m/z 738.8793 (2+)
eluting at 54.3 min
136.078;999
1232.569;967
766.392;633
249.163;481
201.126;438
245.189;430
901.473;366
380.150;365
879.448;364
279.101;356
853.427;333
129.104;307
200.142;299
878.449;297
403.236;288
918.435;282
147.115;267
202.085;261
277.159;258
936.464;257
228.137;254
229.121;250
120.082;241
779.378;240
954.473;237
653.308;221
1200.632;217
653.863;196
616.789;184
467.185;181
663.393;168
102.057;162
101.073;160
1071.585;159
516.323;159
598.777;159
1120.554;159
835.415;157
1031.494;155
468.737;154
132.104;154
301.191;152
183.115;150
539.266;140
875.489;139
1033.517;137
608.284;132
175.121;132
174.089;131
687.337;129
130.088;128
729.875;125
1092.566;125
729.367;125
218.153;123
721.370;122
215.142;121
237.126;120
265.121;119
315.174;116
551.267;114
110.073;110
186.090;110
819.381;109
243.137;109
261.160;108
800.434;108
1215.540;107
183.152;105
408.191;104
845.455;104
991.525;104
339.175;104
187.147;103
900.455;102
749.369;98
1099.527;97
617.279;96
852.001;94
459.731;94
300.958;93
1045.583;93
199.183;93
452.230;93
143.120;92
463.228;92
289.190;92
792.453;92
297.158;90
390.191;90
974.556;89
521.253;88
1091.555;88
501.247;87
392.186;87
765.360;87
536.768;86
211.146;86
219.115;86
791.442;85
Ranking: {"NSLSHNLSTYDLL": "98%"}
PTMs: none
Chemical formula: C64H101N17O23
Precursor error: +12.5 ppm
Explained intensity: 37%
Cleavages seen: 9 of 12
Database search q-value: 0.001
Taxon: Leuconostoc gelidum
Precursor neutral mass: 1475.744 Da
Stretches of unproven order: N1-S2, S4-H5, Y10-D11
Annotated peaks: 110.073: immonium H, 132.104: y1, 136.078: immonium Y, 174.089: a2, 202.085: b2, 245.189: y2, 297.158: b3-H2O, 315.174: b3, 380.150: int(TYD), 392.186: int(YDL), 452.230: int(LSHN), 467.185: int(STYD), 468.737: b9-H2O^2, 521.253: b5-H2O, 539.266: b5, 616.789: b11^2, 653.308: b6, 729.875: prec-H2O^2, 749.369: b7-NH3, 766.392: b7, 835.415: b8-H2O, 853.427: b8, 936.464: b9-H2O, 954.473: b9, 1099.527: b10-H2O, 1215.540: b11-NH3, 1232.569: b11

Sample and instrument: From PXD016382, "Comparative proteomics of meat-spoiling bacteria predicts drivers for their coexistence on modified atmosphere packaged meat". Recorded for this sample: material: bacterial cells; medium: meat simulation medium; time: exponential growth phase. Protein digestion was performed with trypsin. The measurements used Q Exactive HF-X as the mass spectrometer and HCD for fragmentation.